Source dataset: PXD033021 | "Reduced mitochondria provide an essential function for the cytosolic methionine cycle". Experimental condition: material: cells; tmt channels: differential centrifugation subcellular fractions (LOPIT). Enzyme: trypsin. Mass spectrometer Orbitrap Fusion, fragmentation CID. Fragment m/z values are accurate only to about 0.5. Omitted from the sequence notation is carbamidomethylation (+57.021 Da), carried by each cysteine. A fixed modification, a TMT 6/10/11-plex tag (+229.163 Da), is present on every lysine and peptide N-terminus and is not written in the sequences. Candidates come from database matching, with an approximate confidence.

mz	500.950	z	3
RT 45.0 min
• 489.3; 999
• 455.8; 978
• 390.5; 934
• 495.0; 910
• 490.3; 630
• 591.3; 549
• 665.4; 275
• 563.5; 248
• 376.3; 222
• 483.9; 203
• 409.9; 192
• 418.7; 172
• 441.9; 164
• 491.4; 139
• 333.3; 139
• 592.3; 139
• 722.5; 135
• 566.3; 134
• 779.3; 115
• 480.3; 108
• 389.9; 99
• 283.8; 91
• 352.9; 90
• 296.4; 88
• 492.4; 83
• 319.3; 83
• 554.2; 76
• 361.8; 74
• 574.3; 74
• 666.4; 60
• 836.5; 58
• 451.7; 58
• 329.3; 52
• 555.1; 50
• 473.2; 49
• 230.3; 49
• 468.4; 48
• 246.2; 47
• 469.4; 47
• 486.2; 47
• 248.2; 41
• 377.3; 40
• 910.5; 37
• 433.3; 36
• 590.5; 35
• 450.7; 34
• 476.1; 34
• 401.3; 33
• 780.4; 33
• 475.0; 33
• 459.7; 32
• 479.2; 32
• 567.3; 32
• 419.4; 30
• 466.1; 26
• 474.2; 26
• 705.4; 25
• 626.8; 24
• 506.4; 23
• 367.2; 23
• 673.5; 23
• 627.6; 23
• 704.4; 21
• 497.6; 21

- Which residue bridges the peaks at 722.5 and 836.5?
  The gap comes to 114.0. The residue that fits is asparagine (N), residue mass 114.0.

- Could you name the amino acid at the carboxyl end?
  It is lysine (K).

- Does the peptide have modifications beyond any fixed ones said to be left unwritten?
  The answer is no.

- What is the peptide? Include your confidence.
  HGAAVNMTNK - confident, 99%

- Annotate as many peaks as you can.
  b4^2 (283.8), y3^2 (296.4), b5^2 (333.3), b1 (367.2), y1 (376.3), y1+i (377.3), b6^2 (390.5), y5-H2O^2 (409.9), y5^2 (418.7), b7^2 (455.8), y6^2 (468.4), b8^2 (506.4), b9^2 (563.5), b4 (566.3), b4+i (567.3), y3 (591.3), y3+i (592.3), b5 (665.4), b5+i (666.4), y4-H2O (704.4), y4 (722.5), b6 (779.3), b6+i (780.4), y5 (836.5), b7 (910.5)

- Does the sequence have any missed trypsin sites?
  None present.

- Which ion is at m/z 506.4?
  The peak at m/z 506.4 comes from b8^2, that is, the first 8 residues (HGAAVNMT), charge 2+.

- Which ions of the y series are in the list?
  y1, y3, y4, y5 and y6.

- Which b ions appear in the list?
  b1, b4, b5, b6, b7, b8 and b9.